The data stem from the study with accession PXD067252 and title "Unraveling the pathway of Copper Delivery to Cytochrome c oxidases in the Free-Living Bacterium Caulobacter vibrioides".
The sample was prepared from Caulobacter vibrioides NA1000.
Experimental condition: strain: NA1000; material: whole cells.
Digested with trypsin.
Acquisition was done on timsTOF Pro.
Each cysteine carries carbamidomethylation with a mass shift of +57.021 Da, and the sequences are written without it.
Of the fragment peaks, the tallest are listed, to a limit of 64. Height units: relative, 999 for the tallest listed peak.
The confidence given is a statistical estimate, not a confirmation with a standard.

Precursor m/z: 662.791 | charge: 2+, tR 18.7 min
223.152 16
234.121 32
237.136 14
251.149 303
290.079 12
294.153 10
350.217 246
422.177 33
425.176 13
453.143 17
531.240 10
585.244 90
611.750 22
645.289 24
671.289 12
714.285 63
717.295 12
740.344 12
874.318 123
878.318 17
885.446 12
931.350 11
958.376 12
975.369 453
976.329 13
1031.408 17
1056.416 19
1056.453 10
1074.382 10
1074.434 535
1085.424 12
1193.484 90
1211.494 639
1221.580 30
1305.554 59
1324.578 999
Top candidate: IHVTCEYCSR
P(correct): 99%
Molecular formula: C54H85N17O18S2 | Share of listed intensity explained: 92% | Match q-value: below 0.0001 | Protein: 33 kDa chaperonin (hslO, B8GYL6) | Residues whose order the peaks leave open: C8-R10
Interpreted peaks:
| m/z | ion |
|---|---|
| 422.177 | y_3 +CSR |
| 585.244 | y_4 +Y |
| 714.285 | y_5 +E |
| 874.318 | y_6 +C |
| 975.369 | y_7 +T |
| 1074.434 | y_8 +V |
| 1211.494 | y_9 +H |
| 251.149 | b_2 +IH |
| 350.217 | b_3 +V |
| 740.344 | b_6 +TCE |
| 1056.416 | y_8-H2O |
| 1193.484 | y_9-H2O |
| 223.152 | a_2 |
| 1324.578 | parent |
| 237.136 | internal HV |
| 290.079 | internal CE |
| 453.143 | internal CEY |